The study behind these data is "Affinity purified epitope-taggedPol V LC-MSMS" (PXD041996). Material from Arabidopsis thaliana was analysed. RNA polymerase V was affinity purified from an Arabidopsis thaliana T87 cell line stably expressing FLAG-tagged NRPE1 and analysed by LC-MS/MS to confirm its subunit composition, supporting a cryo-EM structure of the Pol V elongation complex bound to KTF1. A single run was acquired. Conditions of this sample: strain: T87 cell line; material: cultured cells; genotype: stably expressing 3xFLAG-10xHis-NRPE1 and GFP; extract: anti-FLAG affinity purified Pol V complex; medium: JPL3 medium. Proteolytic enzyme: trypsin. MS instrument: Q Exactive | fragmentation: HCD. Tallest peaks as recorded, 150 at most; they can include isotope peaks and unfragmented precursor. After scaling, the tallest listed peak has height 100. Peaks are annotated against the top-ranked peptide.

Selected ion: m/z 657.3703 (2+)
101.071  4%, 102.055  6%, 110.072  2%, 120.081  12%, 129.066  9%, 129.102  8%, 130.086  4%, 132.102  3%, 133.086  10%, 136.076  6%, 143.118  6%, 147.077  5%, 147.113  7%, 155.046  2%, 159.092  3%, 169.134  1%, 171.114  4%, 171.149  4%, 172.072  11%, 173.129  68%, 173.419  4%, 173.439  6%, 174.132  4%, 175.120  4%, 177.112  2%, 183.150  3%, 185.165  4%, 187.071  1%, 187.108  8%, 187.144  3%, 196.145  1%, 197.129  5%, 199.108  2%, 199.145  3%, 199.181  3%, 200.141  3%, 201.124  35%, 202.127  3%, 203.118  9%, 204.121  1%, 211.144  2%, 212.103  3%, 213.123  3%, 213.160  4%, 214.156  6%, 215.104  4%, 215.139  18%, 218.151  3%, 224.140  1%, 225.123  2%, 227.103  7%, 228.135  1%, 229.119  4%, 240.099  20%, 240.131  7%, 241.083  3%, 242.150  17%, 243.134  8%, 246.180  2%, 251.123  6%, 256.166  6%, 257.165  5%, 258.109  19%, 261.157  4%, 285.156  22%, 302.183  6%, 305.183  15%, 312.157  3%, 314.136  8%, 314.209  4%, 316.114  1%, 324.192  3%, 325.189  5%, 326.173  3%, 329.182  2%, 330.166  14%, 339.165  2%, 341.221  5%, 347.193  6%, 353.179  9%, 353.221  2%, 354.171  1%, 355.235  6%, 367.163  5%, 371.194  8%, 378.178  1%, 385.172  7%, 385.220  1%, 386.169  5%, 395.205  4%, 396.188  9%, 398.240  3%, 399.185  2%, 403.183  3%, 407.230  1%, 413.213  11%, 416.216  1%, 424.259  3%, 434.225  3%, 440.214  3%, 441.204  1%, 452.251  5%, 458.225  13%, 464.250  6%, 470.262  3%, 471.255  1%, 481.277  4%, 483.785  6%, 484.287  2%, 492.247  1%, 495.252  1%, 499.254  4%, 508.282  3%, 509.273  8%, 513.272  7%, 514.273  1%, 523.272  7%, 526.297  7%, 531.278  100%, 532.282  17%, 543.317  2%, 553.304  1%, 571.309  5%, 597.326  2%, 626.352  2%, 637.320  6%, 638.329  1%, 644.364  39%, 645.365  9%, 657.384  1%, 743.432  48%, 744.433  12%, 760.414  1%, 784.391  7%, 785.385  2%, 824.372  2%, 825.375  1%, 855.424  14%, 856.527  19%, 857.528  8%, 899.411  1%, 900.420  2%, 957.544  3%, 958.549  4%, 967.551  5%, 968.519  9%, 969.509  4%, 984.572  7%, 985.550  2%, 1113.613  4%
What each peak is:
Q immonium: 101.071
E immonium: 102.055
y(1)-H2O: 129.102
y(1)-NH3: 130.086
y(1): 147.113
a(2): 173.129
a(2) isotope: 174.132
internal-LP-CO: 183.150
internal-IV-CO: 185.165
internal-PE-CO: 199.108
y(2)-H2O: 200.141
b(2): 201.124
b(2) isotope: 202.127
internal-LP: 211.144
internal-IV: 213.160
internal-QI-CO: 214.156
internal-LE-CO: 215.139
y(2): 218.151
internal-LE-H2O: 225.123
internal-PE: 227.103
internal-EQ-H2O: 240.099
internal-QI: 242.150
internal-LE: 243.134
internal-EQ: 258.109
y(3): 305.183
b(3)-H2O: 312.157
internal-PES: 314.136
b(3): 330.166
internal-QIV: 341.221
internal-LEQ: 371.194
internal-PESA: 385.172
y(4)-H2O: 416.216
y(4): 434.225
b(4)-H2O: 440.214
b(4): 458.225
internal-EQIV: 470.262
y(9)-H2O^2+: 483.785
y(9)-H2O^2+ isotope: 484.287
y(5)-H2O: 513.272
y(5)-H2O isotope: 514.273
y(5): 531.278
y(5) isotope: 532.282
a(5): 543.317
b(5)-H2O: 553.304
b(5): 571.309
y(6)-H2O: 626.352
y(6): 644.364
y(6) isotope: 645.365
y(7): 743.432
y(7) isotope: 744.433
y(9)-NH3: 967.551
y(9): 984.572
y(10): 1113.613
Proposed peptide: SLEQIVLPESAK [secure, 99%]
PTMs: none | Formula: C58H100N14O20 | Calculated mass: 1312.7238 Da | Matched intensity: 58% | Backbone bonds with an ion: 10 of 11